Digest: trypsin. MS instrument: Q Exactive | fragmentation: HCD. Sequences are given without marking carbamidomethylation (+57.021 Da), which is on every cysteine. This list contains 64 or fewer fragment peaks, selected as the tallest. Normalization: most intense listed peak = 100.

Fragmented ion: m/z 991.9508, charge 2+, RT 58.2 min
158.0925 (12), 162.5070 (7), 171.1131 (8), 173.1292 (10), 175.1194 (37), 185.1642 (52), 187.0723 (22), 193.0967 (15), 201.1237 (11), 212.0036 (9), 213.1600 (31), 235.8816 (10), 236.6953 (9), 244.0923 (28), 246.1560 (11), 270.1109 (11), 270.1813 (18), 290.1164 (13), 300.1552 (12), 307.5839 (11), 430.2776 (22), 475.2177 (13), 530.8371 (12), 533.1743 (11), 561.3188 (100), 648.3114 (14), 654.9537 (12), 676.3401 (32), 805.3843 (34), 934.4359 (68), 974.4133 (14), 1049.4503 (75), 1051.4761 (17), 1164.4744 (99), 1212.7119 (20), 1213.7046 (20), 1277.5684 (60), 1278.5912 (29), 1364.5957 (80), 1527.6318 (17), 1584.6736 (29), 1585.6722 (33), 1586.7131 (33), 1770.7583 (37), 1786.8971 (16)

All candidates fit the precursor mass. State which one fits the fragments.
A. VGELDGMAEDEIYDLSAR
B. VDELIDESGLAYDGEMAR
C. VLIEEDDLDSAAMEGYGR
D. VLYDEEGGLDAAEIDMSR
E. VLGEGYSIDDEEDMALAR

Final answer: E, VLGEGYSIDDEEDMALAR. Looking at matched b and y ions, we get 3 for A, 2 for B, 3 for C, 3 for D and 15 for E.

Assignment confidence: 0.99
Peak identities: 561.3188: y5, 1164.4744: y10, 1364.5957: y12, 1049.4503: y9, 934.4359: b9, 1277.5684: y11, 185.1642: a2, 175.1194: y1, 1770.7583: y16, 805.3843: y7, 1585.6722: y14 M+1, 676.3401: y6, 213.1600: b2, 1584.6736: y14, 244.0923: internal-GEG, 430.2776: y4, 187.0723: internal-GE, 270.1813: b3, 158.0925: y1-NH3, 300.1552: internal-LGE, 246.1560: y2, 201.1237: internal-SI, 173.1292: internal-SI-CO, 171.1131: internal-LG